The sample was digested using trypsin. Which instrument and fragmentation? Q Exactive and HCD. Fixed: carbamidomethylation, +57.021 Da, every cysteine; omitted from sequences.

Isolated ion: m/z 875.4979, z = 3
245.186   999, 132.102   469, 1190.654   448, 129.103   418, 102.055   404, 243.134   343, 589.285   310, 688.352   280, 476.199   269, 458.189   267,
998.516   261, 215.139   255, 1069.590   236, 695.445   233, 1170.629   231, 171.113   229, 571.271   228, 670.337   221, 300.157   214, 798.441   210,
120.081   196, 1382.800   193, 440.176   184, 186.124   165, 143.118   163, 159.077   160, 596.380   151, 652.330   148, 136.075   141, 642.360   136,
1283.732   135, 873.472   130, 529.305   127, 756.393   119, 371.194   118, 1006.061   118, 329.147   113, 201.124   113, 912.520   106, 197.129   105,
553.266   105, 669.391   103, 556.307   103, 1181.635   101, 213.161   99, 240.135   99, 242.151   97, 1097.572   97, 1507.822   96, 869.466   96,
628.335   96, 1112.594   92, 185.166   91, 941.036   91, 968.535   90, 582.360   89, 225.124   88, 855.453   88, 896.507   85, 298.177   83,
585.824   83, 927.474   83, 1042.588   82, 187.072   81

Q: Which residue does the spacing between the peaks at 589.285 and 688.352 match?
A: Observed difference: 99.067. Matching residue: valine (V). Residue mass: 99.068.

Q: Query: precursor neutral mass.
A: First m/z − 1.00728, then × 3: 2623.472 Da.

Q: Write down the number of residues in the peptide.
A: The peptide is 26 residues long.

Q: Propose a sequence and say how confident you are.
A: SASTEIVGKPTVLVAEKLGEAGLELL, probability 0.99

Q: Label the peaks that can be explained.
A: 102.055 immonium E, 132.102 y1, 143.118 int VA-CO, 159.077 b2, 171.113 int VA, 185.166 int IV-CO, 186.124 int GK, 187.072 int GE, 201.124 int TV, 213.161 int IV, 215.139 int EI-CO, 225.124 int EI-H2O, 242.151 int AGL, 243.134 int EI, 245.186 y2, 298.177 int PTV, 300.157 int VAE, 329.147 b4-H2O, 371.194 int LGEA, 458.189 b5-H2O, 476.199 b5, 571.271 b6-H2O, 585.824 b12++, 589.285 b6, 642.360 b13++, 670.337 b7-H2O, 688.352 b7, 855.453 b9-H2O, 873.472 b9, 896.507 y9-H2O, 912.520 b18++, 941.036 b19++, 1069.590 b22++, 1170.629 b12, 1181.635 b24-H2O++, 1190.654 b24++, 1283.732 b13, 1382.800 b14

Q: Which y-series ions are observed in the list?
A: y1 and y2.